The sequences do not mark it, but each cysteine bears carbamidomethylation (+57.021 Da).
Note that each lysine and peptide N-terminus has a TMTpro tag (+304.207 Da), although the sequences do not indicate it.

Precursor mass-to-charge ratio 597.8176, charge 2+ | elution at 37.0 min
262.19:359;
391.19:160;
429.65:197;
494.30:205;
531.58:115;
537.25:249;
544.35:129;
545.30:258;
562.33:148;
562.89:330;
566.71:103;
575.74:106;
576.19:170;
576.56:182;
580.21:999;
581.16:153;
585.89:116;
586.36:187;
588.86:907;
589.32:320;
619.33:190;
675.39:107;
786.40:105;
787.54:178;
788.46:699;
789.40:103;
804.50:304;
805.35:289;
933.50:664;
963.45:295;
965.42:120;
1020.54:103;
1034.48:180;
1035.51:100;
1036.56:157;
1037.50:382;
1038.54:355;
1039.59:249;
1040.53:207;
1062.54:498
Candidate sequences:
1) AAEVEESR (near certain, 99%)
Elemental formula: C43[13C]7H84N12[15N]2O19 | Calculated mass: 1193.6213 Da | Precursor error: -0.5 ppm | Share of listed intensity explained: 27% | Bonds covered: 5 of 7 | Order taken from the database: A1-E3
Peak labels: 262.19 [y2], 391.19 [y3], 588.86 [parent-H2O^2], 619.33 [y5], 675.39 [b4], 786.40 [b5-H2O], 804.50 [b5], 933.50 [b6], 1020.54 [b7]

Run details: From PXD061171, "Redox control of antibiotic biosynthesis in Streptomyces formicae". The material is from Streptomyces formicae. Biomass from SFM agar (5 days, cellophane) lysed in SDS, chloroform/methanol precipitation, trypsin digestion in SDC, TMT16plex labelling, pooled, high-pH reversed-phase fractionation, LC-MS/MS on Orbitrap Eclipse. Sample details: material: whole-cell biomass; medium: SFM agar; time: 5 days growth. Peptides were generated by digestion with trypsin. Precursors were fragmented using CID; instrument: Orbitrap Eclipse. Fragment m/z values are accurate only to about 0.5.